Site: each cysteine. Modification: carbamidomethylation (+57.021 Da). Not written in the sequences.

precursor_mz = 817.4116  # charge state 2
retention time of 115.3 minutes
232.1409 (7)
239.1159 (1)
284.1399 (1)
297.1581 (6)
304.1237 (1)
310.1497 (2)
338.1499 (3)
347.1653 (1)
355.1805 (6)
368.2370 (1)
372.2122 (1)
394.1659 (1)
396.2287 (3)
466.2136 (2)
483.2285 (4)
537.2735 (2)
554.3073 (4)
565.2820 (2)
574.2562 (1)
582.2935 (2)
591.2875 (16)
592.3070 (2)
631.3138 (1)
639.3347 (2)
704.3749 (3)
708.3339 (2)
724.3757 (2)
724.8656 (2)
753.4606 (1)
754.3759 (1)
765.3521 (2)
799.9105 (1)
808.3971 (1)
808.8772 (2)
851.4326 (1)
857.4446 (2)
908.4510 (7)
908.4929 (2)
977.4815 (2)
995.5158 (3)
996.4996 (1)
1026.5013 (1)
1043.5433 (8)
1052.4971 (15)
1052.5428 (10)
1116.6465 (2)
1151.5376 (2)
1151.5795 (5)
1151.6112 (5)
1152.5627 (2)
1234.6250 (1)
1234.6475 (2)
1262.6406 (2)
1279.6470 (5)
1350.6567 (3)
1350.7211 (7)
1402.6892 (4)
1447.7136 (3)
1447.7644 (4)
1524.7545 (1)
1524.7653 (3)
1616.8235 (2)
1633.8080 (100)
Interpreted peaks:
232.1409 → y2 +GR
347.1653 → y3 +D
591.2875 → y5 +PF
704.3749 → y6 +I
851.4326 → y7 +F
908.4510 → y8 +G
1052.4971 → y10 +GS
1151.5795 → y11 +V
1279.6470 → y12 +Q
1350.6567 → y13 +A
1447.7136 → y14 +P
724.3757 → y14^2
284.1399 → b2 +WP
355.1805 → b3 +A
483.2285 → b4 +Q
582.2935 → b5 +V
639.3347 → b6 +G
1043.5433 → b10
1402.6892 → b13 +PFD
574.2562 → y5-NH3
977.4815 → y9-H2O
1262.6406 → y12-NH3
631.3138 → y12-H2O^2
466.2136 → b4-NH3
565.2820 → b5-NH3
708.3339 → b7-H2O
1026.5013 → b10-NH3
554.3073 → a5
808.3971 → p-H2O^2
1633.8080 → p
Assignment: WPAQVGSGFIPFDGR [confident]
Calculated monoisotopic mass: 1632.8049 Da
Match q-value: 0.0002
Precursor neutral mass: 1632.809 Da

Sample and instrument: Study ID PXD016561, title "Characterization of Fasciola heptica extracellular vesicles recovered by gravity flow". Sample organism: Fasciola hepatica. Sample conditions: material: extracellular vesicles from excretory-secretory products; time: adult stage, 5 h culture; extract: gravity flow dialysis isolation. Protease used: trypsin.